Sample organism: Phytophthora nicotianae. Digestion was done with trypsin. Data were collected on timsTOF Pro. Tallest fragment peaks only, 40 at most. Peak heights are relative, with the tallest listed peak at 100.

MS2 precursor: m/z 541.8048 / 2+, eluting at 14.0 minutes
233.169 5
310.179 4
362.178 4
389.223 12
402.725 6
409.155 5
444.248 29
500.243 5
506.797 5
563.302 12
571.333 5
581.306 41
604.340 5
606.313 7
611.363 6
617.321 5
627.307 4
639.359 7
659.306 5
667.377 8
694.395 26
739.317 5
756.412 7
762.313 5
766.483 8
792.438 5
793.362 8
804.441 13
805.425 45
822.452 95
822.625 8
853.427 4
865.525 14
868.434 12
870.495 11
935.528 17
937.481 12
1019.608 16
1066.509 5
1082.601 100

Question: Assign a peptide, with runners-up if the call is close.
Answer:
1. FLQIHPEAK (0.99)

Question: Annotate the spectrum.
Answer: 233.17 (a2); 389.22 (b3); 402.73 (y7-H2O++); 444.25 (y4); 563.30 (y5-H2O); 581.31 (y5); 639.36 (b5); 694.40 (y6); 804.44 (y7-H2O); 805.43 (y7-NH3); 822.45 (y7); 935.53 (y8); 1082.60 (p)

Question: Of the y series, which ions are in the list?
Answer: y4, y5, y6, y7 and y8.

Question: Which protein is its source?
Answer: Xaa-Pro dipeptidase (L914_03469, W2NWY9), residues 100 to 108; it is shared, with other genes numbering 1.